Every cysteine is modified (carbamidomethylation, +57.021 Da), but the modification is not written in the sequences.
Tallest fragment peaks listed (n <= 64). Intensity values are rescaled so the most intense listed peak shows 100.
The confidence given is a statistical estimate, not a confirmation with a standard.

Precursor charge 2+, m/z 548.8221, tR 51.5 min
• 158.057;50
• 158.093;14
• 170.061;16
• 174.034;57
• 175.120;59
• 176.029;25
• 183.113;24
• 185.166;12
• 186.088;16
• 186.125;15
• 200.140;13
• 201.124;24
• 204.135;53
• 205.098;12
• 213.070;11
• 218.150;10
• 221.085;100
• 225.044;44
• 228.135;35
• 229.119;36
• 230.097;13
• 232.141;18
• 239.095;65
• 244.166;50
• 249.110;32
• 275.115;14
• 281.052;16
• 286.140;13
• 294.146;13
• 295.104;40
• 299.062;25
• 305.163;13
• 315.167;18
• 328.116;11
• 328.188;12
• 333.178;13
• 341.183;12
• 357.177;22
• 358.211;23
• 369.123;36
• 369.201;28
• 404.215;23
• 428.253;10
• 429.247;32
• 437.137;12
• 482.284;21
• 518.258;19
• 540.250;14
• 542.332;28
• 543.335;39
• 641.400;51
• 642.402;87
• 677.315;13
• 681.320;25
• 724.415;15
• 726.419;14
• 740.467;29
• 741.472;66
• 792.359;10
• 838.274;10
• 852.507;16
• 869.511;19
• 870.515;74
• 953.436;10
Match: AGVEVVLANPK
ID confidence: secure, 99%
Modifications: none
Mass error: +0.8 ppm
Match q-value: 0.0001
From protein: Chloroplast sulfate-binding protein (Sbp, Q6QJE0)
Position in protein: 256-266
Species: Chlamydomonas reinhardtii
Residues the ladder does not order: A1-V3, P10-K11
Matched peaks:
y6 641.400
y2 244.166
b3 228.135
y4 429.247
y7 740.467
y5 542.332
y3 358.211
b4 357.177
y8 869.511
a3 200.140
y3-NH3 341.183

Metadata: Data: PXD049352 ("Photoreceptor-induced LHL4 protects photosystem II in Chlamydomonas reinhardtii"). The biological material was derived from Chlamydomonas reinhardtii. Protein digestion was performed with trypsin. Recorded on Orbitrap Exploris 480.